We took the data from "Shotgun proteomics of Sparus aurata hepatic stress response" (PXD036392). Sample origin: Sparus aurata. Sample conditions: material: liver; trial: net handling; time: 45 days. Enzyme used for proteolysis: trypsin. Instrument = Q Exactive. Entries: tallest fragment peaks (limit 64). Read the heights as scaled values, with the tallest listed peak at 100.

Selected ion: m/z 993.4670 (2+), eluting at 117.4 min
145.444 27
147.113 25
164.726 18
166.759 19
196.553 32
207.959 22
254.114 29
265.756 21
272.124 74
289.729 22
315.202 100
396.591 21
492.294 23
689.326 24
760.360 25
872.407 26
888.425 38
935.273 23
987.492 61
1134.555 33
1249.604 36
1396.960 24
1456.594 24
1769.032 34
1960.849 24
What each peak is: 147.113 y1, 315.202 y3, 689.326 y6, 760.360 y7, 888.425 y8, 987.492 y9, 1134.555 y10, 272.124 b3-H2O
Call: STTVDSFNFVQAMQDPAK
How sure: highly likely
Chemical formula: C86H132N22O30S
Share of listed intensity explained: 47%
Bonds covered: 7 of 17
Protein match: Carnitine O-acetyltransferase (CRAT, A0A671UIP2)
Location: 472-489
Neutral mass: 1984.919 Da
Stretches of unproven order: S1-N8, M13-D15, P16-A17